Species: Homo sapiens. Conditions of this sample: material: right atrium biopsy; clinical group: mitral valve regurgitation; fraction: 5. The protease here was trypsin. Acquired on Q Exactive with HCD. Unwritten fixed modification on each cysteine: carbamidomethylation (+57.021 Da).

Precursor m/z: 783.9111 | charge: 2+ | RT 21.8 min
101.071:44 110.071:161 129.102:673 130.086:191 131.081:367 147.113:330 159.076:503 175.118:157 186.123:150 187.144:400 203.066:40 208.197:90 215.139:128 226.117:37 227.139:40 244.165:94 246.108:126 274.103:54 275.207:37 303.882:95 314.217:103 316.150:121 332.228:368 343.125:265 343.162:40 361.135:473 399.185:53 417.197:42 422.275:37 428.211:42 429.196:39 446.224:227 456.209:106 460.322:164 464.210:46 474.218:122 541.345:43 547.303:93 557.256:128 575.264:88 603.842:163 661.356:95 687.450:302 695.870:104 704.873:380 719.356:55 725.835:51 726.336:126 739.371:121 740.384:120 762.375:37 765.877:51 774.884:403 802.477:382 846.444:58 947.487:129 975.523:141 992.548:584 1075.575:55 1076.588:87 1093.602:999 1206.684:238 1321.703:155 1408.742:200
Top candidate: SASDLTW(kyn)DNLKGKK - high
Elemental formula: C67H111N19O24
Calculated monoisotopic mass: 1565.8049 Da
Error: +1.7 ppm
Share of listed intensity explained: 80%
Bonds covered: 11 of 13
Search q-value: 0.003
From protein: Serotransferrin (TF, P02787)
Residues whose order the peaks leave open: S1-A2, N9-L10
What each peak is: y1-H2O at 129.102 | y1-NH3 at 130.086 | a2 at 131.081 | y1 at 147.113 | b2 at 159.076 | int(KG) at 186.123 | int(LT-CO) at 187.144 | int(SD) at 203.066 | int(LT) at 215.139 | b3 at 246.108 | int(ASD) at 274.103 | y2 at 275.207 | y3-H2O at 314.217 | int(SDL) at 316.150 | y3 at 332.228 | b4-H2O at 343.125 | int(DNL) at 343.162 | b4 at 361.135 | int(SDLT) at 417.197 | a5 at 446.224 | b5-H2O at 456.209 | y4 at 460.322 | b5 at 474.218 | y9++ at 547.303 | b6-H2O at 557.256 | b6 at 575.264 | y10++ at 603.842 | y11++ at 661.356 | y6 at 687.450 | y12-H2O++ at 695.870 | y12++ at 704.873 | y7 at 802.477 | y8-NH3 at 975.523 | y8 at 992.548 | y9 at 1093.602 | y10 at 1206.684 | y11 at 1321.703 | y12 at 1408.742